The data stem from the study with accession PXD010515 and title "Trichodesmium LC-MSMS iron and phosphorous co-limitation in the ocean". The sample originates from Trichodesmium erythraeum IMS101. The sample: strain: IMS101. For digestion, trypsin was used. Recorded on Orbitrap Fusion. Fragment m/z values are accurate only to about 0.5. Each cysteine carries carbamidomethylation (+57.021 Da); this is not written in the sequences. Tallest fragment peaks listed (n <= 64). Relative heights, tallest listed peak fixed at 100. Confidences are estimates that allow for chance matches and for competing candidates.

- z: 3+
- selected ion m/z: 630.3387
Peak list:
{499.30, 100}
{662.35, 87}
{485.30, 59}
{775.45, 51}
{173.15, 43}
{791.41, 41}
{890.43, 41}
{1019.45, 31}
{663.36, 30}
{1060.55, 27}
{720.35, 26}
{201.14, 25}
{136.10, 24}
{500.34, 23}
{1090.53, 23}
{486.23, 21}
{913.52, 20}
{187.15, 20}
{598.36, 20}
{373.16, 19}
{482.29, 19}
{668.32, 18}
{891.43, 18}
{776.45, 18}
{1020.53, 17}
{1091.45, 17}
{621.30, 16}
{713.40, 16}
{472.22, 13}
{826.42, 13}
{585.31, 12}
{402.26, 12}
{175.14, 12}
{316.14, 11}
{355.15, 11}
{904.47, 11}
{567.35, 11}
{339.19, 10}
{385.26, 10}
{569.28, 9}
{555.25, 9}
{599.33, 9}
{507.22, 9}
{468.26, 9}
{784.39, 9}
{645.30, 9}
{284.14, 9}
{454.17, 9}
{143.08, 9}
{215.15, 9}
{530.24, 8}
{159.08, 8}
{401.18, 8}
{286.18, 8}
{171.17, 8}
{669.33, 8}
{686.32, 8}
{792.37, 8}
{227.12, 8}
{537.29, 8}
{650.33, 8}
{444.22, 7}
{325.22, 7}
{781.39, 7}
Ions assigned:
- 175.14: y1
- 402.26: y3
- 499.30: y4
- 662.35: y5
- 775.45: y6
- 890.43: y7
- 1019.45: y8
- 1090.53: y9
- 171.17: b2
- 401.18: b4
- 472.22: b5
- 585.31: b6
- 686.32: b7
- 482.29: y4-NH3
- 645.30: y5-NH3
- 454.17: b5-H2O
- 567.35: b6-H2O
- 668.32: b7-H2O
- 781.39: b8-H2O
- 143.08: a2
- 373.16: a4
- 444.22: a5
- 136.10: imm. Y
- 663.36: y5 M+1
- 669.33: b7-H2O M+1
- 776.45: y6 M+1
- 891.43: y7 M+1
- 1020.53: y8 M+1
- 1091.45: y9 M+1
Ranked matches:
- VAETAITLAEDIYPNLR (99%)
Chemical formula: C84H137N21O28
Calculated monoisotopic mass: 1887.9942 Da
Mass error: +0.0 ppm
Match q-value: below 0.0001
Protein: Alanine--tRNA ligase (alaS, Q10VG8)
Location: 326-342
Organism: Trichodesmium erythraeum
Measured neutral mass: 1887.994 Da
Order not shown by the fragments: V1-A2, E3-T4, N15-L16